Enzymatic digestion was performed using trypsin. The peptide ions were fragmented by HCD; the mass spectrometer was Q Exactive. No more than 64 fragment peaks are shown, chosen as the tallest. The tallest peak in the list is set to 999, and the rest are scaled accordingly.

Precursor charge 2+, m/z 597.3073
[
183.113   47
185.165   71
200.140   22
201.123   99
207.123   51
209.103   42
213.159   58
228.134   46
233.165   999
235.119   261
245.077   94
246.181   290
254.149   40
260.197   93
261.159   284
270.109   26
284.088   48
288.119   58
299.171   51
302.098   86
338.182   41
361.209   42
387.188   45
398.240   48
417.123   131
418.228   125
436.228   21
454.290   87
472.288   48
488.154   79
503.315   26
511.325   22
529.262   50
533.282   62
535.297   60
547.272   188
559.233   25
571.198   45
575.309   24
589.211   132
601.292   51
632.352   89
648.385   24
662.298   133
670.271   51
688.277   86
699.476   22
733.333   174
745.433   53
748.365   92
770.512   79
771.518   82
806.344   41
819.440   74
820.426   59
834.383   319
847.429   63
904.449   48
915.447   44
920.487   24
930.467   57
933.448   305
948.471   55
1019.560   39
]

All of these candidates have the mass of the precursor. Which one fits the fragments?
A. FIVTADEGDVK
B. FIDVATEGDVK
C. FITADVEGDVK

The answer is A. Count the b and y ions that match: 9 for A, 6 for B and 6 for C.

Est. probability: 0.99
Peak assignments: [(246.181, "y2"), (361.209, "y3"), (418.228, "y4"), (547.272, "y5"), (662.298, "y6"), (733.333, "y7"), (834.383, "y8"), (933.448, "y9"), (261.159, "b2"), (529.262, "y5-H2O"), (915.447, "y9-H2O"), (233.165, "a2"), (183.113, "internal VT-H2O"), (185.165, "internal IV-CO"), (201.123, "internal VT"), (213.159, "internal IV"), (245.077, "internal DE"), (270.109, "internal TAD-H2O"), (284.088, "internal DEG-H2O"), (288.119, "internal TAD"), (302.098, "internal DEG"), (387.188, "internal VTAD"), (417.123, "internal DEGD")]